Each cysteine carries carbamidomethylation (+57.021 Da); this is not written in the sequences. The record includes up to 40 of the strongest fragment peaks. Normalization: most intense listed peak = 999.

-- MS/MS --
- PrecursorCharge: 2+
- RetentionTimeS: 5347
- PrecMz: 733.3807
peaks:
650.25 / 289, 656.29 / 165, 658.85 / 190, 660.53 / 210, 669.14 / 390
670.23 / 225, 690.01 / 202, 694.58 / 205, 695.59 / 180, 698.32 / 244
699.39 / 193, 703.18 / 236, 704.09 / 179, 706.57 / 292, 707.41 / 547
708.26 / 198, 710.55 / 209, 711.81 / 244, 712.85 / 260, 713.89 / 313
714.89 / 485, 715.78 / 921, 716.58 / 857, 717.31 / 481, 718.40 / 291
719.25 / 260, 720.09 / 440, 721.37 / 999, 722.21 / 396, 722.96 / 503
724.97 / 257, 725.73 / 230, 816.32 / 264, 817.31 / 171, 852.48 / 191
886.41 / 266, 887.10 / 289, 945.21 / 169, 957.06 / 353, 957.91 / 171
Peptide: IFLFEFPFYSR 0.90
PTMs: none
Molecular formula: C76H100N14O16
Monoisotopic mass: 1464.7442 Da
Error: +1.8 ppm
Matched intensity: 12%
Bond coverage: 3 of 10
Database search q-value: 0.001
Measured neutral mass: 1464.747 Da
Order taken from the database: I1-F4, P7-R11
Assigned peaks:
- 669.14: y5
- 816.32: y6
- 945.21: y7
- 650.25: b5
- 670.23: y5 isotope
- 817.31: y6 isotope

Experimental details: Proteins were proteolysed with trypsin. For these spectra the fragmentation method was CID. Low-resolution MS/MS; allow 0.5 m/z on fragment masses.